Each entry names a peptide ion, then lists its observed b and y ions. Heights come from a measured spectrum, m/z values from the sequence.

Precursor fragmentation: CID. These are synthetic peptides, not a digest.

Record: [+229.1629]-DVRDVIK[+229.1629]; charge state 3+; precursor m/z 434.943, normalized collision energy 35
300.687(4) b3 2+
345.197(41) b1
358.200(14) b4 2+
376.276(14) y1
407.735(5) b5 2+
430.282(6) y5 2+
444.266(2) b2
464.277(2) b6 2+
479.816(100) y6 2+
489.360(10) y2
588.428(6) y3
703.455(2) y4

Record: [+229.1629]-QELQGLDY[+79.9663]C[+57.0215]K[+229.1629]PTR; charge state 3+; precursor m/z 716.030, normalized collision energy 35
358.229(12) b1
365.742(6) y4 2+
373.219(16) y3
445.758(4) y5 2+
487.271(29) b2
567.272(100) y6 2+
600.355(16) b3
624.786(12) y7 2+
681.328(9) y8 2+
709.839(13) y9 2+
728.414(22) b4
730.477(4) y4
785.435(16) b5
830.410(38) y11 2+
887.436(55) b10 2+
890.508(2) y5
894.931(6) y12 2+
898.520(13) b6
935.962(1) b11 2+
986.486(22) b12 2+
1013.547(82) b7
1133.538(4) y6
1248.565(3) y7
1256.576(3) b8
1416.607(2) b9
1418.670(2) y9

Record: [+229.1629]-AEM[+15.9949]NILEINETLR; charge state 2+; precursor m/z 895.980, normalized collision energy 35
288.203(2) y2
301.207(21) b1
373.214(2) y6 2+
389.251(34) y3
430.250(53) b2
518.293(10) y4
577.285(10) b3
632.336(27) y5
691.328(15) b4
745.420(100) y6
804.412(39) b5
874.463(87) y7
917.496(26) b6
987.547(65) y8
1046.539(77) b7
1100.631(23) y9
1159.623(35) b8
1214.674(26) y10
1273.666(10) b9
1361.709(24) y11
1402.708(24) b10
1490.752(13) y12
1503.756(5) b11
1616.840(10) b12

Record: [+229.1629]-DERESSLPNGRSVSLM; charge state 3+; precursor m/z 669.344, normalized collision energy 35
263.142(2) y2
315.674(5) b3 2+
345.197(35) b1
346.692(4) y6 2+
380.195(4) b4 2+
423.711(3) b5 2+
432.224(1) y8 2+
449.243(2) y4
467.227(15) b6 2+
474.240(6) b2
480.750(4) y9 2+
523.769(13) b7 2+
537.292(2) y10 2+
572.296(7) b8 2+
580.808(2) y11 2+
629.317(11) b9 2+
630.341(2) b3
657.828(6) b10 2+
692.376(2) y6
735.879(3) b11 2+
749.397(6) y7
759.383(2) b4
766.896(10) y14 2+
779.395(1) b12 2+
828.929(2) b13 2+
831.417(100) y15 2+
846.415(4) b5
863.440(17) y8
872.445(3) b14 2+
928.987(6) b15 2+
933.448(1) b6
960.493(35) y9
1046.532(4) b7
1073.577(4) y10
1160.609(2) y11
1247.641(3) y12
1376.684(2) y13

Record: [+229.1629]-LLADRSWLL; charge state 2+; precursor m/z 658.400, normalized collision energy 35
245.186(1) y2
343.254(7) b1
395.216(1) y6 2+
399.755(3) b5 2+
443.271(8) b6 2+
456.338(9) b2
487.277(3) y8 2+
518.297(1) y4
527.375(23) b3
536.311(28) b7 2+
592.853(100) b8 2+
642.402(18) b4
674.398(12) y5
789.425(4) y6
860.462(5) y7
885.536(1) b6
973.547(8) y8
1071.615(3) b7

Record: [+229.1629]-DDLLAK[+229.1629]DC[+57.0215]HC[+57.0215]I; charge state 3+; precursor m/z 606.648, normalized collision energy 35
292.133(6) y2
345.197(3) b1
429.191(4) y3
460.224(12) b2
531.257(2) y6 2+
557.847(21) b6 2+
566.776(4) y7 2+
573.308(6) b3
589.222(10) y4
615.361(100) b7 2+
623.318(3) y8 2+
679.860(10) y9 2+
686.392(8) b4
695.376(40) b8 2+
704.249(4) y5
737.373(2) y10 2+
757.429(3) b5
763.906(49) b9 2+

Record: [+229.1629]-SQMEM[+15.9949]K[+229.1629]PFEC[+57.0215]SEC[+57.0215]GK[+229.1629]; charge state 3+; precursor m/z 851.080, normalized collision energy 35
317.202(10) b1
376.276(40) y1
433.297(19) y2
445.261(21) b2
576.301(29) b3
593.328(60) y3
605.322(69) b6 2+
623.276(7) y8 2+
653.849(14) b7 2+
671.802(19) y9 2+
705.344(62) b4
722.370(38) y4
727.383(31) b8 2+
791.904(74) b9 2+
809.402(43) y5
871.919(14) b10 2+
915.435(14) b11 2+
923.949(40) y11 2+
969.433(76) y6
979.957(48) b12 2+
988.470(26) y12 2+
1053.990(12) y13 2+
1059.972(10) b13 2+
1088.483(12) b14 2+
1098.476(38) y7
1118.020(7) y14 2+
1209.637(12) b6
1245.544(5) y8
1342.597(100) y9

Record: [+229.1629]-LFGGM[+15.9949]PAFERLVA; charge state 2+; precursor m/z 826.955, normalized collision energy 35
343.254(31) b1
367.713(2) y6 2+
458.309(19) y4
490.323(21) b2
547.344(11) b3
553.787(1) y10 2+
582.298(2) y11 2+
587.351(6) y5
604.366(11) b4
655.832(3) y12 2+
676.355(14) b10 2+
732.897(33) b11 2+
734.420(18) y6
751.401(42) b5
782.431(100) b12 2+
805.457(24) y7
848.454(1) b6
902.509(35) y8
919.491(8) b7
1049.545(2) y9
1066.559(6) b8
1106.566(3) y10
1163.588(14) y11
1195.602(10) b9
1310.656(19) y12
1464.787(1) b11

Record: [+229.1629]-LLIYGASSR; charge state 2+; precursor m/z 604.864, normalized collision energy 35
175.119(3) y1
262.151(2) y2
343.254(47) b1
349.183(3) y3
420.220(3) y4
456.338(57) b2
477.242(17) y5
569.422(55) b3
640.305(50) y6
732.486(28) b4
753.389(58) y7
789.507(29) b5
860.544(35) b6
866.473(100) y8
947.576(20) b7
1034.608(10) b8

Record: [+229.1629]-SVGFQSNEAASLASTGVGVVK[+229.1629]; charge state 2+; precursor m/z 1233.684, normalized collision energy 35
376.276(36) y1
416.271(12) b2
473.292(17) b3
475.344(46) y2
574.413(13) y3
620.361(26) b4
631.434(78) y4
659.401(1) y12 2+
730.502(17) y5
748.419(46) b5
787.524(66) y6
816.462(1) y15 2+
835.451(23) b6
859.978(3) y16 2+
888.572(43) y7
924.007(2) y17 2+
949.494(41) b7
975.604(100) y8
1046.641(100) y9
1075.586(2) y20 2+
1078.537(83) b8
1149.574(84) b9
1159.725(45) y10
1220.611(44) b10
1246.757(50) y11
1307.643(48) b11
1317.794(54) y12
1388.831(55) y13
1420.727(43) b12
1491.764(77) b13
1517.874(19) y14
1578.796(22) b14
1631.917(15) y15
1679.844(14) b15
1718.949(35) y16
1736.865(11) b16
1835.934(32) b17
1847.007(8) y17
1892.955(9) b18
1992.024(25) b19
1994.076(7) y18